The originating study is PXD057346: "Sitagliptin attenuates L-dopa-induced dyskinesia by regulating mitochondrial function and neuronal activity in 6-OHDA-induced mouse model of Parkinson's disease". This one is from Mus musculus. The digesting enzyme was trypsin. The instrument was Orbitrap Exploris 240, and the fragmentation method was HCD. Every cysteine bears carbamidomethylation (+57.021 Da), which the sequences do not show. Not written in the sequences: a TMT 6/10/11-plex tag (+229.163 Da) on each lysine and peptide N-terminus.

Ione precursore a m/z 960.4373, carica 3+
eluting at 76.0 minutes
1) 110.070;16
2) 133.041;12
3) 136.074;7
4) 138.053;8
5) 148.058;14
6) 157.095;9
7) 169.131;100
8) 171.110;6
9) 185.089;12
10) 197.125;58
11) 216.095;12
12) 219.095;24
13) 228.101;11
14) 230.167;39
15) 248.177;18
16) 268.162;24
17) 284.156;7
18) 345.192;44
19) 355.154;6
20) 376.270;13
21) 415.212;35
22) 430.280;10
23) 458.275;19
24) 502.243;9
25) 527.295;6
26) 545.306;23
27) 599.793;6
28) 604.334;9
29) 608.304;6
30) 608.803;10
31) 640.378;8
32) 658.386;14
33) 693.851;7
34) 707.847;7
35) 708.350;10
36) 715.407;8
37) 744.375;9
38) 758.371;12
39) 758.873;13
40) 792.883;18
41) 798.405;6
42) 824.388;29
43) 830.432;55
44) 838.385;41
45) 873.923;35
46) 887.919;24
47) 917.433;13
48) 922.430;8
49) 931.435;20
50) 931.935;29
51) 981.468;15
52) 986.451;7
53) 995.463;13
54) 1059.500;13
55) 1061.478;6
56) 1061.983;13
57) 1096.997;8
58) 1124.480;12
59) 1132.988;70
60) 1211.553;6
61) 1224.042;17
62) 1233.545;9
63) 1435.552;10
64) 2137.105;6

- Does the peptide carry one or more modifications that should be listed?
  Yes, it carries deamidation on N6.

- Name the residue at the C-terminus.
  E, glutamate.

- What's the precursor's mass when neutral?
  It comes to 2878.290 Da, via (m/z − 1.00728) × 3.

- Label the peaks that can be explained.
  148.058  y1+ +E
219.095  y2+ +A
415.212  y4+ +PV
502.243  y5+ +S
345.192  b1+ +D
458.275  b2+ +L
545.306  b3+ +S
658.386  b4+ +L
715.407  b5+ +G
830.432  b6+ +N(deam)
1059.500  b9+ +GGD
608.304  b10++ +R
707.847  b13++ +AGA
758.371  b14++ +T
838.385  b15++ +C
887.919  b16++ +V
931.435  b17++ +S
995.463  b18++ +Q
1132.988  b20++ +CD
527.295  b3-H2O+
640.378  b4-H2O+
599.793  b10-NH3++
922.430  b17-H2O++
986.451  b18-H2O++
1124.480  b20-NH3++
1224.042  b22-H2O++
430.280  a2+
157.095  int(SP-CO)
169.131  int(PV-CO)
171.110  int(LG)
185.089  int(SP)
197.125  int(PV)
216.095  int(SQ)
268.162  int(PVA)
284.156  int(SPV)
133.041  imm C(cam)
230.167  whole tag
608.803  b10++ isotope
708.350  b13++ isotope
758.873  b14++ isotope
931.935  b17++ isotope

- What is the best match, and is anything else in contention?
  1. DLSLGN(deam)GGDRAGATCVSQCDLSPVAE | 0.99

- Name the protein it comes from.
  Cytoplasmic tRNA 2-thiolation protein 1 (Ctu1, Q99J10), residues 395 to 420.